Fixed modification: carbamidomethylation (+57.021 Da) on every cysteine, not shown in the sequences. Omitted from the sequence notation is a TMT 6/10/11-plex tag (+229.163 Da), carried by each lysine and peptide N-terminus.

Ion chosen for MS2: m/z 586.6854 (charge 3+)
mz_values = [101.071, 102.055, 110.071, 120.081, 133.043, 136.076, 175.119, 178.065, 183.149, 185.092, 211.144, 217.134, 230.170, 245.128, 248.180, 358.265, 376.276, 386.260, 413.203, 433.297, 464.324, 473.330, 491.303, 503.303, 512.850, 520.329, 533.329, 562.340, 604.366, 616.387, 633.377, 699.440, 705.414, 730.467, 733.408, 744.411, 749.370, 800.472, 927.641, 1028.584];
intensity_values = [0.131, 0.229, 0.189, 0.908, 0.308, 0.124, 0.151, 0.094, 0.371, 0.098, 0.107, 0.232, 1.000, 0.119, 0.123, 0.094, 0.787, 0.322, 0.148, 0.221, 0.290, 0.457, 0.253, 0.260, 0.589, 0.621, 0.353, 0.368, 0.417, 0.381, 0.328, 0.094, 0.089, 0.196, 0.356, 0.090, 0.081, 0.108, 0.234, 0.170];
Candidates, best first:
1. SVSLPSLDPISGK | 99%
Modifications: only the fixed ones; Elemental formula: C73[13C]8H138N16[15N]2O24; Monoisotopic mass: 1757.0340 Da; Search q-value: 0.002; Stretches of unproven order: S1-S3, P5-S6, L7-D8, P9-I10
Matched peaks: cleaved tag 230.170, y1-H2O 358.265, y1 376.276, int. PSLD 413.203, y2 433.297, b3 503.303, y3 520.329, b4 616.387, y5 730.467, b6 800.472, b8 1028.584

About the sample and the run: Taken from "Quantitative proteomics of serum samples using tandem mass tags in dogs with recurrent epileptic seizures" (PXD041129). This sample is of Canis lupus origin. Experimental condition: material: serum. Cleaved with trypsin. The mass spectrometer was Q Exactive.